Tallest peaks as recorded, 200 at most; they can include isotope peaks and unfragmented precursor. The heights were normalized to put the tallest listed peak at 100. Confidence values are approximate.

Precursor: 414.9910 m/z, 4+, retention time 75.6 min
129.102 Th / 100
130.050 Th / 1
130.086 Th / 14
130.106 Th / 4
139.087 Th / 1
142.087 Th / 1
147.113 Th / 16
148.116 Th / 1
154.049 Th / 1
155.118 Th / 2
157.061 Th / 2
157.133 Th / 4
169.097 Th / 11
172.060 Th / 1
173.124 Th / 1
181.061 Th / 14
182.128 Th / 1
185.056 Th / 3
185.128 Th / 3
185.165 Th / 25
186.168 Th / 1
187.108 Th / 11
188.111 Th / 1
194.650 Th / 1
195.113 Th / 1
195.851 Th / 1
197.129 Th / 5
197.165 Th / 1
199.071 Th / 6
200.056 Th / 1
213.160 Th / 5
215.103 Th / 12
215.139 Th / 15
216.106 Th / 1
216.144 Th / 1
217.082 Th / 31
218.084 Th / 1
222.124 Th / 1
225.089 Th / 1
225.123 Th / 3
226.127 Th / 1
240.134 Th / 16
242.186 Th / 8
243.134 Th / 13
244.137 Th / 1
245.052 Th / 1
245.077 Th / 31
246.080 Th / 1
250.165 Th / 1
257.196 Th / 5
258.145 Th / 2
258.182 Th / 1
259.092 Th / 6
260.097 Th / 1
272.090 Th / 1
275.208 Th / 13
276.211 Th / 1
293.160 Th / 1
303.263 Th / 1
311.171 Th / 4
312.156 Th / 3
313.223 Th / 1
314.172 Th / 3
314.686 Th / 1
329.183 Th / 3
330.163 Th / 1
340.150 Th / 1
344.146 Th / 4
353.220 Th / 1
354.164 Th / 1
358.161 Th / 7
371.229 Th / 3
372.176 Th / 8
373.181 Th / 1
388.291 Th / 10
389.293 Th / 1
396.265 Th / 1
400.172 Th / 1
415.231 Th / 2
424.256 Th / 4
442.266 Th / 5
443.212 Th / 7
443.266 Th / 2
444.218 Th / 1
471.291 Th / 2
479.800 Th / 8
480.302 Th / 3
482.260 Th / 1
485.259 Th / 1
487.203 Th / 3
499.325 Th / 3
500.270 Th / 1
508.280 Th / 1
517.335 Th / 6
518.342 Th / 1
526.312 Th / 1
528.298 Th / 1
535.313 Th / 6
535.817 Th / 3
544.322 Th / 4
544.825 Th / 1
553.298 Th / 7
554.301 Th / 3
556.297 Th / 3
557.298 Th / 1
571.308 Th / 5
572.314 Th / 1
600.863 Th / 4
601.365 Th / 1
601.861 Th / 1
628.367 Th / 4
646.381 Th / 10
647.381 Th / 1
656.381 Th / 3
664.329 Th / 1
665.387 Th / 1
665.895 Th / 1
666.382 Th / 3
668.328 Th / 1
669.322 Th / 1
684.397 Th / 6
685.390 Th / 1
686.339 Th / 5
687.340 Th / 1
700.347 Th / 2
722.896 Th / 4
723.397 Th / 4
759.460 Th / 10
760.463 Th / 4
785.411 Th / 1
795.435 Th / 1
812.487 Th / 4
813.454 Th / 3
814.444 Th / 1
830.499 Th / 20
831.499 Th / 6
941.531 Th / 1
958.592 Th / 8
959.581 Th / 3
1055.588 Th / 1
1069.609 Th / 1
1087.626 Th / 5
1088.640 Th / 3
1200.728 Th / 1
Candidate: IVDELEKALEELKK
Estimated confidence: 99%
Mods: none
Elemental formula: C74H129N17O25
Mass error: +0.2 ppm
Cleavages seen: 12 of 13
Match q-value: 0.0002
Protein: Oligopeptidase F (pepF, Q73JD6)
Taxon: Treponema denticola
Measured neutral mass: 1655.935 Da
Identified fragments: y1-H2O+ at 129.102, y1-NH3+ at 130.086, y1-H2O+ isotope at 130.106, y1+ at 147.113, y1+ isotope at 148.116, a2+ at 185.165, a2+ isotope at 186.168, y3++ at 194.650, b2+ at 213.160, y4-H2O++ at 250.165, y2-H2O+ at 257.196, y2-NH3+ at 258.182, y2+ at 275.208, y2+ isotope at 276.211, int(EKA-H2O) at 311.171, int(KAL) at 313.223, int(ALE) at 314.172, y5-H2O++ at 314.686, int(EKA) at 329.183, int(DEL-H2O) at 340.150, int(VDE) at 344.146, int(ELE-H2O) at 354.164, int(DEL) at 358.161, y6-H2O++ at 371.229, int(ELE) at 372.176, int(ELE) isotope at 373.181, y3+ at 388.291, y3+ isotope at 389.293, int(LEKA) at 442.266, int(ALEE) at 443.212, int(LEKA) isotope at 443.266, int(ALEE) isotope at 444.218, y8-NH3++ at 471.291, y8++ at 479.800, y8++ isotope at 480.302, int(LEEL) at 485.259, int(DELE) at 487.203, y4-H2O+ at 499.325, int(ELEK) at 500.270, y4+ at 517.335, y4+ isotope at 518.342, y9-H2O++ at 535.313, y9-H2O++ isotope at 535.817, y9++ at 544.322, y9++ isotope at 544.825, y10++ at 600.863, y10++ isotope at 601.365, y5-H2O+ at 628.367, y5+ at 646.381, y5+ isotope at 647.381, y11-H2O++ at 656.381, y11++ at 665.387, y12++ at 722.896, y12++ isotope at 723.397, y6+ at 759.460, y6+ isotope at 760.463, y7-H2O+ at 812.487, y7+ at 830.499, y7+ isotope at 831.499, y8+ at 958.592, y9+ at 1087.626, y10+ at 1200.728

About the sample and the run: The sample is from Treponema denticola ATCC 35405. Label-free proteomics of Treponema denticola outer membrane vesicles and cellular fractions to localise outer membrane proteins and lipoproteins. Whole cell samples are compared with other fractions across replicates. Conditions of this sample: strain: ATCC 35405. Proteins were subjected to digestion with trypsin. Measurements were performed with Q Exactive as the instrument.